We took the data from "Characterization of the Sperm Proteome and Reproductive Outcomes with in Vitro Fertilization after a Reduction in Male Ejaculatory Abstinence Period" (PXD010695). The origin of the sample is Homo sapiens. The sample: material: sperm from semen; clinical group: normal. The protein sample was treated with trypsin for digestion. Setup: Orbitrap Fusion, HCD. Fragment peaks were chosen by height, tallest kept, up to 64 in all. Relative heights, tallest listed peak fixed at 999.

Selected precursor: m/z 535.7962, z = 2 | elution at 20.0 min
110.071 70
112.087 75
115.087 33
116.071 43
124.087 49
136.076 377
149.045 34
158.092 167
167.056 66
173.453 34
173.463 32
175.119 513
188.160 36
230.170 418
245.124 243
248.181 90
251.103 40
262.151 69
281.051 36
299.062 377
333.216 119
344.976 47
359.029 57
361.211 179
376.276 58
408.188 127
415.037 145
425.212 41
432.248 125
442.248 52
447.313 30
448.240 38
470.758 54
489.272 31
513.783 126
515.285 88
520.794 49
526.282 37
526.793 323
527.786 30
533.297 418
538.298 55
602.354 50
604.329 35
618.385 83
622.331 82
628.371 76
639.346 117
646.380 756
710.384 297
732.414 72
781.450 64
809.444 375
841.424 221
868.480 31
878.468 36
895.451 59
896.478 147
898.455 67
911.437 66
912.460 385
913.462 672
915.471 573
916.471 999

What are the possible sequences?
(tmt)-MATLYSR (99%)

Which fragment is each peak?
646.380: b4
175.119: y1
533.297: b3
230.170: tag ion
136.076: immonium Y
809.444: b5
526.793: p-H2O++
710.384: y6
245.124: y2-NH3
361.211: b1
158.092: y1-NH3
896.478: b6
408.188: y3-NH3
432.248: b2
333.216: a1
639.346: y5
515.285: b3-H2O
618.385: a4
628.371: b4-H2O
112.087: immonium R-NH3
262.151: y2
781.450: a5
538.298: y4
425.212: y3
251.103: int(YS)
878.468: b6-H2O
868.480: a6